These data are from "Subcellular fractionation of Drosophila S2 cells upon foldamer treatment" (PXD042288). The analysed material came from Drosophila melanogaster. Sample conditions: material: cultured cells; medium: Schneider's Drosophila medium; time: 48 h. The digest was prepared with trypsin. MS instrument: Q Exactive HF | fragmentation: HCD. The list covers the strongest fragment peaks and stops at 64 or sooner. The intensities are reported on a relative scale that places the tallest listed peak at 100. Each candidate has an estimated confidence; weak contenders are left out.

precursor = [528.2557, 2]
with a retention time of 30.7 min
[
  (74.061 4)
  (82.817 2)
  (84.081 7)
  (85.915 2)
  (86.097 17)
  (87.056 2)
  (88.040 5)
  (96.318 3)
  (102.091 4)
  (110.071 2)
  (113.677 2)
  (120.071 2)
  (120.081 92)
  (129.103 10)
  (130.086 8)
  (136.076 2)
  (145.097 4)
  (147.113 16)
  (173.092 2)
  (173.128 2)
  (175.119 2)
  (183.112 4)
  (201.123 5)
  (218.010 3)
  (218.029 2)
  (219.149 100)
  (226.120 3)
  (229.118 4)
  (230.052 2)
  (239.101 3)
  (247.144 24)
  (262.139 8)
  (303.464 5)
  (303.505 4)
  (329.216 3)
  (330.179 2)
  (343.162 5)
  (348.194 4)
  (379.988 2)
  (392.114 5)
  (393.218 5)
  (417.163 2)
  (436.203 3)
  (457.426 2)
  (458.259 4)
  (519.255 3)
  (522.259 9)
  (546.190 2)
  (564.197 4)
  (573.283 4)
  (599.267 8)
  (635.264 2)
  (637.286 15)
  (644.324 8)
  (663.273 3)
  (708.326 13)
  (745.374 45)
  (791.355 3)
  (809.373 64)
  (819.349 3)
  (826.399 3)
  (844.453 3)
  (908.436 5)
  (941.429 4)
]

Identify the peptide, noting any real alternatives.
  FVTADEM[Oxidation]VK (confidence 99%)

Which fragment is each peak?
74.061 is Imm-T, 84.081 is Imm-K-NH3, 88.040 is Imm-D, 120.081 is Imm-F, 129.103 is y1-H2O+, 130.086 is y1-NH3+, 145.097 is int TA-CO, 147.113 is y1+, 173.092 is int TA, 173.128 is int VT-CO, 183.112 is int VT-H2O, 201.123 is int VT, 219.149 is a2+, 247.144 is b2+, 329.216 is y3-CH4SO+, 330.179 is b3-H2O+, 348.194 is b3+, 392.114 is int DEM[Oxidation], 393.218 is y3+, 417.163 is int TADE, 458.259 is y4-CH4SO+, 519.255 is p-H2O++, 522.259 is y4+, 637.286 is y5+, 644.324 is y6-CH4SO+, 708.326 is y6+, 745.374 is y7-CH4SO+, 791.355 is y7-H2O+, 809.373 is y7+, 908.436 is y8+

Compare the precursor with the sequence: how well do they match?
The m/z should be 528.2575 in theory, so the error is -3.5 ppm.

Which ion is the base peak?
m/z 219.149 = a2+; the first 2 residues (FV), charge 1+, minus CO.